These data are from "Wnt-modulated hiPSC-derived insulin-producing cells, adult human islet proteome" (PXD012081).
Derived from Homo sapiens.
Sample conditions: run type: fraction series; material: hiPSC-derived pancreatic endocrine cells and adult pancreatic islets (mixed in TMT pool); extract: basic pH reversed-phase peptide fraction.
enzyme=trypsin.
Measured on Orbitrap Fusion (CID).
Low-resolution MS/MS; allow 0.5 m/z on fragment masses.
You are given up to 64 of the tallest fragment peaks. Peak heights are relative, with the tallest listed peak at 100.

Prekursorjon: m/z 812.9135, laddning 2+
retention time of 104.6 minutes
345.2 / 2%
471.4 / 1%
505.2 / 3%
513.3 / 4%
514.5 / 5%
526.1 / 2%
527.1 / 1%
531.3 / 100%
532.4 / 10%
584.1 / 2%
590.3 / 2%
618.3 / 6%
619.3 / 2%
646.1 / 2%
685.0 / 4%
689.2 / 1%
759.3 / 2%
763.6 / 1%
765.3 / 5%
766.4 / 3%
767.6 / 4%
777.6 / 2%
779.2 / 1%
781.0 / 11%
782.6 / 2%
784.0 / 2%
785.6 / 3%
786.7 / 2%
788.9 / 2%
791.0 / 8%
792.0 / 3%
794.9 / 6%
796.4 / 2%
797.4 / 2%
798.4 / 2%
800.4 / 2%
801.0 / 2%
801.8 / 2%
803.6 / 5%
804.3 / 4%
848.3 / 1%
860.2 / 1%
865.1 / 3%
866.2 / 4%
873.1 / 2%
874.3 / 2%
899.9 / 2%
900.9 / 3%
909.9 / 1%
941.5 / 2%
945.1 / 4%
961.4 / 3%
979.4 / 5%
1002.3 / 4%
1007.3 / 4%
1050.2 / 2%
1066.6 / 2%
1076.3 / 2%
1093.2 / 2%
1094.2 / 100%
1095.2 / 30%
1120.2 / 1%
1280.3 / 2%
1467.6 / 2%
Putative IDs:
1. (+229.16)-DC(+57.02)IFTIDPSTAR, probability 0.99
Mods: a TMT 6/10/11-plex tag on the N-terminus and carbamidomethylation on C2
Chemical formula: C67[13C]4H114N17[15N]O23S
Calculated monoisotopic mass: 1623.8129 Da
Mass error: -0.3 ppm
Explained intensity: 67%
Bonds covered: 6 of 11
From protein: DIS3-like exonuclease 2 (DIS3L2, Q8IYB7)
Order not fixed by the main ion series: D1-C2, P8-R12
Annotation:
y5 531.3
y7 759.3
y9 1007.3
b2 505.2
b3 618.3
b4 765.3
b5 866.2
b6 979.4
b7 1094.2
b6-H2O 961.4
y5 M+1 532.4
b3 M+1 619.3
b4 M+1 766.4
b7 M+1 1095.2